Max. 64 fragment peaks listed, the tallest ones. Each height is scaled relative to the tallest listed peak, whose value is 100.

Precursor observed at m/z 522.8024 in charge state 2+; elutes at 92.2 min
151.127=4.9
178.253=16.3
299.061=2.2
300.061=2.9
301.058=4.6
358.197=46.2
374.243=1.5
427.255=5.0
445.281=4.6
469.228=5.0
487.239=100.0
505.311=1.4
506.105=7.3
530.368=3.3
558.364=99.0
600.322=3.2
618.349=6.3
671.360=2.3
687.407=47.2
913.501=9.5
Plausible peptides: {"FLLALEPEL": 0.99}
Modifications: none
Monoisotopic mass: 1043.5903 Da
Protein: Dolichyl-diphosphooligosaccharide--protein glycosyltransferase subunit 1 (RPN1, P04843)
Taxon: Homo sapiens
Precursor neutral mass: 1043.590 Da
Stretches of unproven order: F1-L3, P7-E8
Fragment annotation: 358.197 = y3 | 374.243 = b3 | 427.255 = int LALE | 445.281 = b4 | 469.228 = y4-H2O | 487.239 = y4 | 530.368 = a5 | 558.364 = b5 | 600.322 = y5 | 671.360 = y6 | 687.407 = b6 | 913.501 = b8

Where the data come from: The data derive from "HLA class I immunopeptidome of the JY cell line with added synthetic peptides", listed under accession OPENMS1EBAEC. Sample source (organism): Homo sapiens. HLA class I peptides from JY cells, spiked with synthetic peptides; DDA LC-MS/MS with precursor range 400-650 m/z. Sample details: strain: JY cell line. The spectra come from peptides that were not subjected to protease digestion. Fragmentation = CID.